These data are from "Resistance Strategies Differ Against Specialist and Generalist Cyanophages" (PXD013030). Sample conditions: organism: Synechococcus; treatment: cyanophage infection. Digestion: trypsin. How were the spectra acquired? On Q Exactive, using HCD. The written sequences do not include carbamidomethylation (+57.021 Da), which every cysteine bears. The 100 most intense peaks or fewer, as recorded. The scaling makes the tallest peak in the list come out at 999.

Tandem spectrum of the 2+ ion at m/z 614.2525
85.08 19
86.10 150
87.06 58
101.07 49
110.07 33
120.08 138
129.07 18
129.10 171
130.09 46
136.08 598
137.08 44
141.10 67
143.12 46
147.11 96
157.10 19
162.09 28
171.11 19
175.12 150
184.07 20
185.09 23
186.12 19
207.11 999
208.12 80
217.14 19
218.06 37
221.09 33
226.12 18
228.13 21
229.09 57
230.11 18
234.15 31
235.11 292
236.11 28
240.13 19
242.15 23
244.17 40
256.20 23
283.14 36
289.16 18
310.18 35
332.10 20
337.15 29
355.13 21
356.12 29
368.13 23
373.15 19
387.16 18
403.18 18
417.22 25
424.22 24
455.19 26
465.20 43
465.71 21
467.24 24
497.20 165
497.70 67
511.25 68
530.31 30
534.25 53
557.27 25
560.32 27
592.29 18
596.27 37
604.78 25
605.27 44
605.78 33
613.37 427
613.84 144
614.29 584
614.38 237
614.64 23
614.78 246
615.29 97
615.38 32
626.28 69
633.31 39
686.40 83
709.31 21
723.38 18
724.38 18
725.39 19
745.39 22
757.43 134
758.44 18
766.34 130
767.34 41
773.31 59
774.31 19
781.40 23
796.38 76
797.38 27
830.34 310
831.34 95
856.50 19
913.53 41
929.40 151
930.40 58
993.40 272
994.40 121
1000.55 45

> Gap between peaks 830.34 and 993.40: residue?
The interval measures 163.06 and matches tyrosine (Y), residue mass 163.06.

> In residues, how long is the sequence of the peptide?
10 amino acid residues.

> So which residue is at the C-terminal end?
Lysine, symbol K.

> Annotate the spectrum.
147.11 is y1; 310.18 is y2; 424.22 is y3; 511.25 is y4; 626.28 is y5; 773.31 is y6; 387.16 is y6²⁺; 830.34 is y7; 993.40 is y8; 497.20 is y8²⁺; 235.11 is b2; 455.19 is b4; 129.10 is y1-H2O; 130.09 is y1-NH3; 709.31 is y6-CH4SO; 766.34 is y7-CH4SO; 929.40 is y8-CH4SO; 465.20 is y8-CH4SO²⁺; 207.11 is a2; 221.09 is int(YG); 368.13 is int(YGM(+15.99)); 87.06 is Imm-N; 120.08 is Imm-F; 136.08 is Imm-Y; 137.08 is Imm-Y isotope; 208.12 is a2 isotope; 236.11 is b2 isotope; 465.71 is y8-CH4SO²⁺ isotope; 497.70 is y8²⁺ isotope; 767.34 is y7-CH4SO isotope; 774.31 is y6 isotope; 831.34 is y7 isotope; 930.40 is y8-CH4SO isotope; 994.40 is y8 isotope

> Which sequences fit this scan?
SFYGM(+15.99)N(+0.98)SNYK, 0.99

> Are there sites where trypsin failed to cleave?
No site was missed.